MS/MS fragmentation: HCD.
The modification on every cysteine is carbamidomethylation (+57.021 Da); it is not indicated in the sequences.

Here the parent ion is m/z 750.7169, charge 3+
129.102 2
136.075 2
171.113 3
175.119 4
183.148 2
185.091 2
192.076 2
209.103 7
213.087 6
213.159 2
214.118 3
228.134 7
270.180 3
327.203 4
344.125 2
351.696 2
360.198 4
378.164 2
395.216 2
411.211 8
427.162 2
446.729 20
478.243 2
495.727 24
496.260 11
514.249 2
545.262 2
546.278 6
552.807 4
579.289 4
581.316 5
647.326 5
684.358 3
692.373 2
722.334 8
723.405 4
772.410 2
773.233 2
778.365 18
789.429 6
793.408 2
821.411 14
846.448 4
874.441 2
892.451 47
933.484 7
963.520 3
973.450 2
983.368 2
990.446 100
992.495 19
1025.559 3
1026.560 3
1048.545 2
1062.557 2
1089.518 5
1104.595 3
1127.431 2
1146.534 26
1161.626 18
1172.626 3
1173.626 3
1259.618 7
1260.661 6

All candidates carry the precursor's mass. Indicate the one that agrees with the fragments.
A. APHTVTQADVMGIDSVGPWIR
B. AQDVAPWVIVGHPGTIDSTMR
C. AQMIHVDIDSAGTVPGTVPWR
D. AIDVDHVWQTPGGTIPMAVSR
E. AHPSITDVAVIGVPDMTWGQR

Selected: E, AHPSITDVAVIGVPDMTWGQR. b and y ions matched in the spectrum: 1 for A, 1 for B, 1 for C, 2 for D and 21 for E.

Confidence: 99%
Fragment ions:
171.11: internal VA
175.12: y1
185.09: internal PS
209.10: b2
213.09: internal PD
213.16: internal VI
270.18: internal VAV
344.13: internal PDM
360.20: y3
411.21: b8^2+
446.73: b9^2+
495.73: y8^2+
496.26: b10^2+
514.25: internal PSITD
545.26: y9^2+
546.28: y4
552.81: b11^2+
581.32: b12^2+
647.33: y5
778.37: y6
793.41: b16-H2O^2+
821.41: b8
874.44: b9-H2O
892.45: b9
990.45: y8
1089.52: y9
1104.60: b11
1146.53: y10
1161.63: b12
1259.62: y11